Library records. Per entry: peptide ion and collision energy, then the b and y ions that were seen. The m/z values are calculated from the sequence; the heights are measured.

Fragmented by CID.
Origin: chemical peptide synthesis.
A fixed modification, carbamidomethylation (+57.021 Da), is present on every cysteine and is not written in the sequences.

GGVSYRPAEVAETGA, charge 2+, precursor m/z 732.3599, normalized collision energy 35
214.119 [1] b3
248.124 [9] y3
301.151 [1] b4
359.188 [3] b7^2
377.167 [5] y4
394.706 [1] b8^2
448.204 [8] y5
459.227 [1] b9^2
464.214 [1] b5
508.762 [2] b10^2
544.280 [5] b11^2
547.272 [10] y6
582.288 [1] y11^2
608.801 [15] b12^2
620.315 [20] b6
625.804 [1] y12^2
659.325 [100] b13^2
676.315 [3] y7
687.836 [44] b14^2
703.849 [1] y14^2
717.368 [1] b7
747.352 [1] y8
788.405 [5] b8
844.405 [15] y9
917.448 [24] b9
1000.506 [5] y10
1016.516 [29] b10
1087.553 [22] b11
1163.569 [2] y11
1216.596 [29] b12
1250.601 [2] y12
1317.643 [1] b13
1349.670 [1] y13
1374.665 [1] b14

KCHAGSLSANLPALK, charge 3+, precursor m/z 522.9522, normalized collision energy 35
147.113 [1] y1
166.121 [2] y3^2
249.118 [8] b4^2
260.197 [5] y2
271.189 [2] y5^2
277.629 [8] b5^2
289.133 [3] b2
321.145 [13] b6^2
328.211 [5] y6^2
331.234 [8] y3
363.729 [29] y7^2
377.687 [69] b7^2
407.245 [26] y8^2
421.203 [66] b8^2
426.192 [22] b3
428.287 [71] y4
456.721 [69] b9^2
463.787 [9] y9^2
497.229 [28] b4
507.303 [19] y10^2
513.743 [100] b10^2
535.814 [3] y11^2
541.371 [33] y5
554.250 [8] b5
570.285 [69] b11^2
571.332 [18] y12^2
618.811 [8] b12^2
641.282 [16] b6
654.330 [25] b13^2
655.414 [98] y6
710.872 [53] b14^2
719.877 [21] y14^2
726.451 [62] y7
754.366 [20] b7
813.483 [75] y8
841.398 [6] b8
912.436 [3] b9
926.567 [4] y9
1013.599 [2] y10
1026.479 [1] b10
1070.620 [1] y11
1139.563 [1] b11
1141.658 [1] y12
1236.615 [1] b12

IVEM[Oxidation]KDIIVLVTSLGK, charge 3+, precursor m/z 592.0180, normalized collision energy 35
204.134 [4] y2
213.160 [8] b2
253.153 [1] y5^2
302.687 [1] y6^2
309.170 [1] b5^2
317.218 [6] y3
342.202 [2] b3
359.229 [8] y7^2
366.683 [1] b6^2
404.250 [33] y4
408.763 [26] y8^2
423.225 [6] b7^2
465.305 [17] y9^2
479.768 [43] b8^2
489.238 [4] b4
505.298 [51] y5
529.302 [89] b9^2
585.844 [7] b10^2
604.366 [100] y6
617.333 [3] b5
635.378 [53] b11^2
643.408 [1] y12^2
685.902 [51] b12^2
716.926 [7] y13^2
717.451 [69] y7
729.418 [6] b13^2
732.360 [4] b6
781.447 [28] y14^2
785.960 [5] b14^2
814.471 [14] b15^2
816.519 [36] y8
830.981 [2] y15^2
845.444 [24] b7
929.603 [4] y9
958.528 [29] b8
1042.687 [1] y10
1057.596 [22] b9
1157.714 [1] y11
1170.680 [2] b10

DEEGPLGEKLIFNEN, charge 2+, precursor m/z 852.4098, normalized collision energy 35
245.077 [2] b2
262.103 [5] y2
374.119 [4] b3
376.146 [10] y3
431.141 [2] b4
439.243 [1] y7^2
478.222 [1] b9^2
503.764 [1] y8^2
523.215 [30] y4
528.194 [1] b5
532.275 [1] y9^2
534.764 [1] b10^2
591.306 [1] b11^2
636.299 [12] y5
637.343 [6] y11^2
641.278 [8] b6
664.840 [4] b12^2
665.854 [6] y12^2
698.299 [4] b7
721.862 [13] b13^2
730.375 [6] y13^2
749.383 [6] y6
786.383 [79] b14^2
794.896 [5] y14^2
827.342 [14] b8
877.478 [12] y7
955.437 [9] b9
1006.520 [6] y8
1063.542 [22] y9
1068.521 [24] b10
1176.626 [1] y10
1181.605 [100] b11
1273.679 [5] y11
1328.673 [40] b12
1330.700 [7] y12
1442.716 [13] b13
1459.743 [1] y13
1571.759 [1] b14

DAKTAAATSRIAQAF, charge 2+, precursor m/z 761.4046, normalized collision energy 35
237.123 [1] y2
315.166 [2] b3
365.182 [3] y3
416.214 [3] b4
436.219 [2] y4
487.251 [5] b5
487.257 [5] b10^2
543.799 [4] b11^2
549.303 [4] y5
553.801 [2] y11^2
558.288 [8] b6
579.317 [5] b12^2
604.325 [2] y12^2
629.325 [17] b7
643.347 [37] b13^2
668.373 [12] y13^2
678.865 [100] b14^2
703.891 [24] y14^2
705.404 [8] y6
730.373 [9] b8
792.436 [10] y7
817.405 [5] b9
893.484 [16] y8
964.521 [23] y9
973.506 [8] b10
1035.558 [21] y10
1086.590 [10] b11
1106.595 [12] y11
1157.627 [16] b12
1207.643 [15] y12
1285.686 [1] b13
1335.738 [1] y13
1356.723 [1] b14

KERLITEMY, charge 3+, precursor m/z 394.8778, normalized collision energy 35
129.576 [1] b2^2
182.081 [20] y1
258.145 [1] b2
313.122 [1] y2
320.711 [2] b5^2
371.235 [1] b6^2
414.246 [1] b3
435.756 [5] b7^2
463.244 [1] y7^2
501.276 [100] b8^2
527.330 [12] b4
543.212 [1] y4
640.414 [6] b5
870.504 [1] b7
925.481 [1] y7

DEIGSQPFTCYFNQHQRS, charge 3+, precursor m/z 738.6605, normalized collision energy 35
245.077 [8] b2
262.151 [1] y2
264.138 [1] y4^2
328.167 [1] y5^2
358.161 [5] b3
385.189 [1] y6^2
390.210 [1] y3
415.182 [3] b4
502.214 [2] b5
527.268 [1] y4
540.255 [1] y8^2
620.270 [3] y9^2
630.273 [7] b6
655.327 [1] y5
670.794 [3] y10^2
727.326 [6] b7
744.328 [1] y11^2
769.370 [1] y6
792.854 [65] y12^2
856.884 [14] y13^2
874.394 [1] b8
900.400 [18] y14^2
916.438 [1] y7
928.910 [100] y15^2
975.442 [1] b9
976.915 [4] b16^2
985.452 [32] y16^2
1049.974 [1] y17^2
1054.966 [1] b17^2
1079.502 [1] y8
1135.472 [1] b10
1239.532 [1] y9
1298.536 [1] b11
1340.580 [1] y10
1445.604 [1] b12
1687.706 [1] b14

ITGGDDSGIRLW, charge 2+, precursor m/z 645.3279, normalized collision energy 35
205.097 [11] y1
215.139 [18] b2
272.160 [1] b3
318.181 [20] y2
329.182 [2] b4
366.214 [1] y6^2
444.209 [11] b5
474.282 [83] y3
481.241 [1] y8^2
486.741 [23] b10^2
509.751 [1] y9^2
538.262 [25] y10^2
543.283 [31] b11^2
559.236 [16] b6
587.366 [13] y4
588.786 [58] y11^2
703.289 [6] b8
731.420 [35] y6
816.373 [25] b9
846.447 [24] y7
961.474 [8] y8
972.474 [32] b10
1018.495 [10] y9
1075.517 [100] y10
1085.559 [27] b11
1176.564 [12] y11

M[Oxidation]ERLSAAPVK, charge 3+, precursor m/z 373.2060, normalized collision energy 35
147.113 [12] y1
172.121 [13] y3^2
207.639 [9] y4^2
217.097 [2] b3^2
243.158 [6] y5^2
246.181 [3] y2
273.639 [7] b4^2
277.085 [4] b2
286.674 [12] y6^2
317.155 [30] b5^2
343.216 [100] y7^2
343.234 [100] y3
388.192 [17] b7^2
414.271 [33] y4
421.266 [17] y8^2
433.186 [5] b3
436.718 [14] b8^2
485.308 [59] y5
485.788 [59] y9^2
486.253 [34] b9^2
546.270 [9] b4
572.340 [15] y6
633.302 [5] b5
685.424 [1] y7
704.340 [8] b6
775.377 [7] b7
872.429 [1] b8